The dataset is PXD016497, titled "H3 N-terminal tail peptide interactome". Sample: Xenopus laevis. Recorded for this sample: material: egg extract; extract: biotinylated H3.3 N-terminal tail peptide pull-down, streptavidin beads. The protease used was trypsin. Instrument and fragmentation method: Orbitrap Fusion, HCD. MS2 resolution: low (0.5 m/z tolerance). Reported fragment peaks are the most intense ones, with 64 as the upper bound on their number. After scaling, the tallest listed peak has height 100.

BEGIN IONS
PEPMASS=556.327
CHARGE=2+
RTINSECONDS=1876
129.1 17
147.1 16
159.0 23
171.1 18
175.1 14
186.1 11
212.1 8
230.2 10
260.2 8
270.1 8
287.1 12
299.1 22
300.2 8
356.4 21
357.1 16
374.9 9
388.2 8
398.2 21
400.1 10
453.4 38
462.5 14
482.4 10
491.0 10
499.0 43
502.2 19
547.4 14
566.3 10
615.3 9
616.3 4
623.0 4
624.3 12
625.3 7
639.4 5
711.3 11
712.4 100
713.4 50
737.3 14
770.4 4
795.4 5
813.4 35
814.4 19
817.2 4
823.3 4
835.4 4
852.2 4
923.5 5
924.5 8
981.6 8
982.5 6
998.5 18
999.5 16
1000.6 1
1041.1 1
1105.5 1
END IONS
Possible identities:
1. LGQTPLNQLK (firm)
Modifications: none
Formula: C49H86N14O15
Calculated monoisotopic mass: 1110.6397 Da
Backbone bonds with an ion: 9 of 9
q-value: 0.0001
Neutral mass: 1110.639 Da
Residues the ladder does not order: none
Assignments: 129.1 (y_1-18); 147.1 (y_1); 171.1 (b_2); 260.2 (y_2); 299.1 (b_3); 357.1 (y_6^2); 388.2 (y_3); 398.2 (y_7-18^2); 400.1 (b_4); 502.2 (y_4); 547.4 (precursor-18^2); 615.3 (y_5); 616.3 (y_5 isotope); 712.4 (y_6); 713.4 (y_6 isotope); 795.4 (y_7-18); 813.4 (y_7); 814.4 (y_7 isotope); 835.4 (b_8-17); 923.5 (y_8-18); 924.5 (y_8-17); 981.6 (y_9-17); 982.5 (y_9-17 isotope); 998.5 (y_9)